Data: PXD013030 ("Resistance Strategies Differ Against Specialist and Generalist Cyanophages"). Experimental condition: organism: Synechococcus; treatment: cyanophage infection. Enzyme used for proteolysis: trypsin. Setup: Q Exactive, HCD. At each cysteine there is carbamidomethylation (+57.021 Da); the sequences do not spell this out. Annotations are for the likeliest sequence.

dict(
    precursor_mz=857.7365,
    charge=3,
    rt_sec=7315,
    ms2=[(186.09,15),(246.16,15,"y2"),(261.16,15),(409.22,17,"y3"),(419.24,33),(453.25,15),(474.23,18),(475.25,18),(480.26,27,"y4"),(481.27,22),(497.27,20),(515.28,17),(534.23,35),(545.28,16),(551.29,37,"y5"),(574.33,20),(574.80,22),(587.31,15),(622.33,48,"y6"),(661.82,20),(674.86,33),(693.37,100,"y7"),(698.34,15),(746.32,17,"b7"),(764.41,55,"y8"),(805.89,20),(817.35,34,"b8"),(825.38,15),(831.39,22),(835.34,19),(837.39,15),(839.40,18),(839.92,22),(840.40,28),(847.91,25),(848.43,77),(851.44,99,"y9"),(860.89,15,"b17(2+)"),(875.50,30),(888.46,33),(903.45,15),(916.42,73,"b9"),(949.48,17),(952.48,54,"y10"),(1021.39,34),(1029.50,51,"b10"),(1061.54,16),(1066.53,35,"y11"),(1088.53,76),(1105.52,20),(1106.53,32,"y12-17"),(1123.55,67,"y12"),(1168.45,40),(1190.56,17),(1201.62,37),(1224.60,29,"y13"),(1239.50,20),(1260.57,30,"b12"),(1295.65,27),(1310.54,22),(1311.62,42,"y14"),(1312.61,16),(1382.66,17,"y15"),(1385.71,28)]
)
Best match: AKEAGCEAVICASTGNTSAAAAAYAR
Chance of being right: 99%
PTMs: only the fixed ones
Chemical formula: C104H171N33O39S2
Explained intensity: 46%
Bonds covered: 18 of 25
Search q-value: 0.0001
Precursor neutral mass: 2570.188 Da